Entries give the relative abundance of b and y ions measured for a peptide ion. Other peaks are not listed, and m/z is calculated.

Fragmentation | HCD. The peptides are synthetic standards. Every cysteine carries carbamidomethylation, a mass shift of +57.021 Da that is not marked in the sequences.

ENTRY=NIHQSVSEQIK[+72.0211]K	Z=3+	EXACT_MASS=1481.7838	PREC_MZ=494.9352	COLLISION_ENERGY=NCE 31
mz:147.113 int:100 [y1]
mz:228.134 int:10 [b2]
mz:290.646 int:10 [b5 2+]
mz:347.229 int:76 [y2]
mz:365.193 int:19 [b3]
mz:402.727 int:11 [y6 2+]
mz:460.313 int:54 [y3]
mz:493.252 int:22 [b4]
mz:495.777 int:24 [y8 2+]
mz:580.284 int:76 [b5]
mz:588.372 int:71 [y4]
mz:628.336 int:10 [y10 2+]
mz:668.846 int:4 [b11 2+]
mz:679.352 int:16 [b6]
mz:717.414 int:23 [y5]
mz:766.384 int:8 [b7]
mz:804.446 int:92 [y6]
mz:895.427 int:3 [b8]
mz:903.515 int:1 [y7]
mz:1023.485 int:1 [b9]

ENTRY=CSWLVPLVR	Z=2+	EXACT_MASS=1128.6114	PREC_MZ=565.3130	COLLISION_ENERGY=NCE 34
mz:175.119 int:31 [y1]
mz:248.070 int:25 [b2]
mz:274.187 int:2 [y2]
mz:434.149 int:32 [b3]
mz:484.324 int:100 [y4]
mz:547.233 int:6 [b4]
mz:583.393 int:64 [y5]
mz:696.477 int:74 [y6]
mz:882.556 int:63 [y7]
mz:969.588 int:19 [y8]

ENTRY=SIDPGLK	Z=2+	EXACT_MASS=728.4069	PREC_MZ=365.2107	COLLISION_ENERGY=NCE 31
mz:147.113 int:8 [y1]
mz:201.123 int:24 [b2]
mz:207.639 int:2 [y4 2+]
mz:260.197 int:4 [y2]
mz:316.150 int:4 [b3]
mz:317.218 int:6 [y3]
mz:321.695 int:1 [y6 2+]
mz:414.271 int:100 [y4]
mz:470.225 int:1 [b5]
mz:529.298 int:46 [y5]
mz:583.309 int:1 [b6]
mz:642.382 int:2 [y6]

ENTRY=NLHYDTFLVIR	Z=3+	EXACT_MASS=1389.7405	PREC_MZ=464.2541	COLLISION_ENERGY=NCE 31
mz:175.119 int:51 [y1]
mz:194.139 int:4 [y3 2+]
mz:228.134 int:66 [b2]
mz:250.681 int:1 [y4 2+]
mz:288.203 int:40 [y2]
mz:324.216 int:6 [y5 2+]
mz:365.193 int:11 [b3]
mz:387.271 int:100 [y3]
mz:432.253 int:2 [y7 2+]
mz:500.355 int:81 [y4]
mz:502.745 int:1 [b8 2+]
mz:528.257 int:7 [b4]
mz:638.856 int:1 [y10 2+]
mz:643.283 int:11 [b5]
mz:647.424 int:17 [y5]
mz:744.331 int:28 [b6]
mz:748.472 int:3 [y6]
mz:891.400 int:10 [b7]

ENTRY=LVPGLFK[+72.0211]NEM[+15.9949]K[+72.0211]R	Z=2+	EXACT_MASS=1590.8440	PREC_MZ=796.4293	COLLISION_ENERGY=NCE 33
mz:175.119 int:40 [y1]
mz:213.160 int:14 [b2]
mz:375.235 int:6 [y2]
mz:556.774 int:6 [y7 2+]
mz:651.313 int:9 [y4]
mz:690.353 int:100 [y10 2+]
mz:765.356 int:40 [y5]
mz:965.472 int:31 [y6]
mz:1112.541 int:28 [y7]
mz:1282.646 int:11 [y9]
mz:1379.699 int:24 [y10]